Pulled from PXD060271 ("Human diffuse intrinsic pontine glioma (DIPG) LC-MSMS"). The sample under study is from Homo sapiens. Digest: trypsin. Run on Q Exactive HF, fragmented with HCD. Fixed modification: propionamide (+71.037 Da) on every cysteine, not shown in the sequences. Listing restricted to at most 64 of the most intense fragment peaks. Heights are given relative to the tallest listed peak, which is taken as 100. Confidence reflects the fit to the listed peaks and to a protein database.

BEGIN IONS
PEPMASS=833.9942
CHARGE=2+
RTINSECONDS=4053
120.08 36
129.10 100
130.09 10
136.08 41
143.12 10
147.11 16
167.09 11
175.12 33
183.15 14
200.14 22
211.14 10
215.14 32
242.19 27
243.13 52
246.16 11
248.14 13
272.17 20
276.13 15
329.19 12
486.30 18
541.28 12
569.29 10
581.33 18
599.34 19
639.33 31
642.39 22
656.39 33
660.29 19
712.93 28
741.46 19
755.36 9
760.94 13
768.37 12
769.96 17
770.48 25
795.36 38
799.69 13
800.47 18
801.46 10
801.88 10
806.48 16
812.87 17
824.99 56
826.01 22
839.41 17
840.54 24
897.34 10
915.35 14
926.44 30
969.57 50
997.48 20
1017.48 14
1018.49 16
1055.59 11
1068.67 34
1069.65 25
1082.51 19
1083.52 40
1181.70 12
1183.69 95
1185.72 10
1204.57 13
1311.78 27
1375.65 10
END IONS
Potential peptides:
#1 ELLKDVEVVRPLEK (0.99)
Modified residues: none; Elemental formula: C75H131N19O23; Calculated mass: 1665.9665 Da; Precursor error: +4.4 ppm; Explained intensity: 43%; Bonds covered: 10 of 13; Organism: Homo sapiens; Order not fixed by the main ion series: E1-L2, P11-E13
Fragment ions:
- y1, 147.11
- y4, 486.30
- y5, 642.39
- y6, 741.46
- y7, 840.54
- y8, 969.57
- y10, 1183.69
- y11, 1311.78
- y11(2+), 656.39
- y12(2+), 712.93
- b2, 243.13
- b5, 599.34
- b10, 1181.70
- b13(2+), 760.94
- y1-H2O, 129.10
- y1-NH3, 130.09
- b5-H2O, 581.33
- a2, 215.14
- precursor-H2O(2+), 824.99